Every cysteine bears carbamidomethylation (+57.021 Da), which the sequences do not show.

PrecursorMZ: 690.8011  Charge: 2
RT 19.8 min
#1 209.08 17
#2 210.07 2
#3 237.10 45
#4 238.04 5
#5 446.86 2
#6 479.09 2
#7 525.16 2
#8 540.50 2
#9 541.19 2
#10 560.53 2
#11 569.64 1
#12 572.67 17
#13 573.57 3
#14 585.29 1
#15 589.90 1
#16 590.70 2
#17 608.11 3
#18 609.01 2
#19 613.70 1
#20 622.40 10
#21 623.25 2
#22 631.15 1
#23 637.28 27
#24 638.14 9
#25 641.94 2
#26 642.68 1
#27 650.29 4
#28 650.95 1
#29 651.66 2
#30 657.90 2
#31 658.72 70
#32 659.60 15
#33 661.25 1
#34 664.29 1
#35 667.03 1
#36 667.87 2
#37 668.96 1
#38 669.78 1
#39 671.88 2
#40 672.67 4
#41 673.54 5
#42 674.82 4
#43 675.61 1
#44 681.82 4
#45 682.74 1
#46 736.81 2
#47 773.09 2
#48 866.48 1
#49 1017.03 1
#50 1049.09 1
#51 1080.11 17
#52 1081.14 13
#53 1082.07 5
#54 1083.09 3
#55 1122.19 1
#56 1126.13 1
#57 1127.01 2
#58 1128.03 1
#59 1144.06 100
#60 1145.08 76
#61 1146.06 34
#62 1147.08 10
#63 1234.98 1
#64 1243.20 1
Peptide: HVPM[Oxidation]YEEM[Oxidation]ANK, 0.99
Modifications: oxidation on M4 and oxidation on M8
Formula: C58H89N15O20S2
Monoisotopic mass: 1379.5850 Da
Share of listed intensity explained: 49%
Bond coverage: 4 of 10
Observed mass: 1379.588 Da
Peaks accounted for:
#1 209.08 17 a2
#2 210.07 2 ?
#3 237.10 45 b2
#4 238.04 5 ?
#5 446.86 2 ?
#6 479.09 2 y4
#7 525.16 2 ?
#8 540.50 2 ?
#9 541.19 2 ?
#10 560.53 2 ?
#11 569.64 1 ?
#12 572.67 17 y9++
#13 573.57 3 ?
#14 585.29 1 ?
#15 589.90 1 ?
#16 590.70 2 ?
#17 608.11 3 y5
#18 609.01 2 ?
#19 613.70 1 ?
#20 622.40 10 y10++
#21 623.25 2 ?
#22 631.15 1 ?
#23 637.28 27 ?
#24 638.14 9 ?
#25 641.94 2 ?
#26 642.68 1 ?
#27 650.29 4 ?
#28 650.95 1 ?
#29 651.66 2 ?
#30 657.90 2 ?
#31 658.72 70 ?
#32 659.60 15 ?
#33 661.25 1 ?
#34 664.29 1 ?
#35 667.03 1 ?
#36 667.87 2 ?
#37 668.96 1 ?
#38 669.78 1 ?
#39 671.88 2 ?
#40 672.67 4 ?
#41 673.54 5 ?
#42 674.82 4 ?
#43 675.61 1 ?
#44 681.82 4 prec-H2O++
#45 682.74 1 ?
#46 736.81 2 ?
#47 773.09 2 ?
#48 866.48 1 ?
#49 1017.03 1 ?
#50 1049.09 1 ?
#51 1080.11 17 ?
#52 1081.14 13 ?
#53 1082.07 5 ?
#54 1083.09 3 ?
#55 1122.19 1 ?
#56 1126.13 1 ?
#57 1127.01 2 ?
#58 1128.03 1 ?
#59 1144.06 100 y9
#60 1145.08 76 y9 iso1
#61 1146.06 34 ?
#62 1147.08 10 ?
#63 1234.98 1 ?
#64 1243.20 1 ?

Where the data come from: For digestion, trypsin was used. Fragmentation = CID. Expect fragment mass errors of up to 0.5 m/z.